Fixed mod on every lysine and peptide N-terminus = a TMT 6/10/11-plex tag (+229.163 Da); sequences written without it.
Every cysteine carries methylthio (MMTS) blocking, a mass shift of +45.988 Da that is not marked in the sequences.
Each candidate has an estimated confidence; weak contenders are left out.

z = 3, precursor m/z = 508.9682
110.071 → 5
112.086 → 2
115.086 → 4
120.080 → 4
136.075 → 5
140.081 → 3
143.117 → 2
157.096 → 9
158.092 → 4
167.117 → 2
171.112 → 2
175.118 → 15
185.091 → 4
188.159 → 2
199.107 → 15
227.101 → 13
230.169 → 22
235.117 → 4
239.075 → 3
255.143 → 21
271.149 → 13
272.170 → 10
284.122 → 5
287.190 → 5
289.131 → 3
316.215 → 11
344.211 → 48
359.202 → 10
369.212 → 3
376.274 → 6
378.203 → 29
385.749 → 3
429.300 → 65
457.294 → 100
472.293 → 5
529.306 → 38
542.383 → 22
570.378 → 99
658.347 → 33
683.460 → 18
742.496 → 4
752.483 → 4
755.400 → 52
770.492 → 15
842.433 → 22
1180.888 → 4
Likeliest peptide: GGLIISPEGLSPR (prob. 0.99)
Modified residues: only the fixed ones
Molecular formula: C65[13C]4H118N17[15N]O20
Calculated mass: 1523.8874 Da
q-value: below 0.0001
Observed mass: 1523.883 Da
Peak identities: b3 (457.294) | b4 (570.378) | a3 (429.300) | y7 (755.400) | b2 (344.211) | y5 (529.306) | y6 (658.347) | y7^2 (378.203) | y8 (842.433) | a4 (542.383) | whole tag (230.169) | y2-17 (255.143) | b5 (683.460) | int(PE-28) (199.107) | b6 (770.492) | y1 (175.118) | int(PE) (227.101) | a2 (316.215) | y3 (359.202) | y2 (272.170) | int(SP-28) (157.096) | int(PEG) (284.122) | b1 (287.190) | int(SP) (185.091) | y1-17 (158.092) | b6-18 (752.483) | a6 (742.496) | int(GL-28) (143.117) | int(GL) (171.112) | Imm-R-17 (112.086)

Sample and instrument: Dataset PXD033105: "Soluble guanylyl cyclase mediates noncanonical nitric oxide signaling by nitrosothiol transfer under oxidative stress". Organisms in this study: Mus musculus and Rattus norvegicus. enzyme=trypsin. Recorded on Q Exactive HF.